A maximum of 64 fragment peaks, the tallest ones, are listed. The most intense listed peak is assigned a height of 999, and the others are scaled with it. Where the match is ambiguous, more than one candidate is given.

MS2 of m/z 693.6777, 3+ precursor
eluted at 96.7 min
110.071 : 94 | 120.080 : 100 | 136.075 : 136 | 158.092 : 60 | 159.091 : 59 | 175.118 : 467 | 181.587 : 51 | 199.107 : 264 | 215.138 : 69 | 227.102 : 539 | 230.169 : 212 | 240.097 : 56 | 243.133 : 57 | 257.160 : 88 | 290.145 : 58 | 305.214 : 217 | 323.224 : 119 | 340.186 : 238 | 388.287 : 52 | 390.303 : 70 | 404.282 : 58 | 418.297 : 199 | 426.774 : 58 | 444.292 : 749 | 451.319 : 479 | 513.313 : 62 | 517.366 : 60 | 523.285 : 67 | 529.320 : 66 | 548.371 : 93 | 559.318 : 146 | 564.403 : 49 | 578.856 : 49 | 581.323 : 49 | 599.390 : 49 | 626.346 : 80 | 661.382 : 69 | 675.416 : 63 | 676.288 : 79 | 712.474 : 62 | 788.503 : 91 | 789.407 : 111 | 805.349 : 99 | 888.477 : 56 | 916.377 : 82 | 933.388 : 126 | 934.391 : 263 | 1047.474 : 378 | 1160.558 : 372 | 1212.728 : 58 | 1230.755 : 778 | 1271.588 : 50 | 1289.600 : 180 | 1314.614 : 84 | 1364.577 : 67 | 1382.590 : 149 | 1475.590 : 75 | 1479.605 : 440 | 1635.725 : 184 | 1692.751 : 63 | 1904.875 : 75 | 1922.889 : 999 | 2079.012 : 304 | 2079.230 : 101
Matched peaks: 175.118 y(1), 1047.474 y(8), 1160.558 y(9), 2079.012 precursor, 934.391 y(7), 305.214 cleaved tag, 1289.600 y(10), 916.377 y(7)-H2O, 676.288 y(5), 1904.875 b(14), 523.285 b(2), 158.092 y(1)-NH3, 290.145 y(2), 1271.588 y(10)-H2O
Sequences that fit:
1) [TMTpro]-M[Oxidation]AAVPELLEQ[Deamidated]QEEDR	very low

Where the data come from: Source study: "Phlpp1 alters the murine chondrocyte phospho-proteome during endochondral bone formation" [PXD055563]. The sample was taken from Mus musculus. Sample conditions: material: chondrocytes; extract: total protein (unenriched); fraction: 12. Digestion enzyme: trypsin. Note that the instrument was Orbitrap Fusion Lumos.